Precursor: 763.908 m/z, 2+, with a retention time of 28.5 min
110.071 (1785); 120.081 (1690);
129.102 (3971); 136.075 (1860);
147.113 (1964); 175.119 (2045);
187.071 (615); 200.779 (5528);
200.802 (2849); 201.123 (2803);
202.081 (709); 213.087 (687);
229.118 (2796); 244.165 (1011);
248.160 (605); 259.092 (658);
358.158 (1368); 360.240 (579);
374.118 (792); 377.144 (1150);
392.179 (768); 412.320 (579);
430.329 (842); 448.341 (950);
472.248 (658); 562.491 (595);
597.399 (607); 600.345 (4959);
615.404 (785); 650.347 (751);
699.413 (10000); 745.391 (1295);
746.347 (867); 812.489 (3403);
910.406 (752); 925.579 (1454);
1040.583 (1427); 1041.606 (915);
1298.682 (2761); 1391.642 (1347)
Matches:
  VEEEDLIVAERPK, probability 0.99
Modified residues: none | Formula: C66H111N17O24 | Calculated mass: 1525.7988 Da | Organism: Apis mellifera | Measured neutral mass: 1525.801 Da | Residues whose order the peaks leave open: V1-E2, E4-D5, A9-R11
Marked peaks: 129.102 is y1-H2O+ | 147.113 is y1+ | 201.123 is a2+ | 229.118 is b2+ | 244.165 is y2+ | 259.092 is int. EE | 358.158 is b3+ | 374.118 is int. EED | 600.345 is y5+ | 699.413 is y6+ | 812.489 is y7+ | 925.579 is y8+ | 1298.682 is y11+

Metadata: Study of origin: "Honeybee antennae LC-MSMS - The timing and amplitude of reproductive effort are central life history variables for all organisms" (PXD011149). Derived from Apis mellifera. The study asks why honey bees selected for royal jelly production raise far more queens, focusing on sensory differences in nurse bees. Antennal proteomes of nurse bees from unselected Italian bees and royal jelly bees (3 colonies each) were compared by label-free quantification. Proteolytic enzyme: trypsin. Spectra were acquired on Q Exactive.